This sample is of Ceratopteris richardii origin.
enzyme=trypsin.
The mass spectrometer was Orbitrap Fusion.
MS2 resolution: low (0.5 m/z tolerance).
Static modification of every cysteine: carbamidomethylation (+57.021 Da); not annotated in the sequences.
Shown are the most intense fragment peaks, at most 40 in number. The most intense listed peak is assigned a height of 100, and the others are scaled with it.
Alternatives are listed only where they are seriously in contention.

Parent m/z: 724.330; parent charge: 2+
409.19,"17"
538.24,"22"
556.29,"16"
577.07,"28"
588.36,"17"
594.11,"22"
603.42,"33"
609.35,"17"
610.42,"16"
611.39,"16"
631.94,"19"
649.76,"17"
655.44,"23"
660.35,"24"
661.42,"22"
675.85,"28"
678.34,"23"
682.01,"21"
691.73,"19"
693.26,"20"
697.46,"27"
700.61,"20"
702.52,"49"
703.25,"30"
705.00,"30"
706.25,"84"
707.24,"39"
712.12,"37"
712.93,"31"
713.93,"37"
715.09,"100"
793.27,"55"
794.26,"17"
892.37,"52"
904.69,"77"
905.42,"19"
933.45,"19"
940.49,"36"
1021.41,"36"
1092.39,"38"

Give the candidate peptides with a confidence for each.
* EIIAEVDTDGDDR | 99%

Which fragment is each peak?
715.09 (precursor-18^2+), 793.27 (y_7), 892.37 (y_8), 1092.39 (y_10), 1021.41 (y_9), 603.42 (y_11^2+), 577.07 (y_5), 655.44 (b_6), 678.34 (y_6), 538.24 (b_5-18), 409.19 (b_4-18), 794.26 (y_7 M+1), 556.29 (b_5)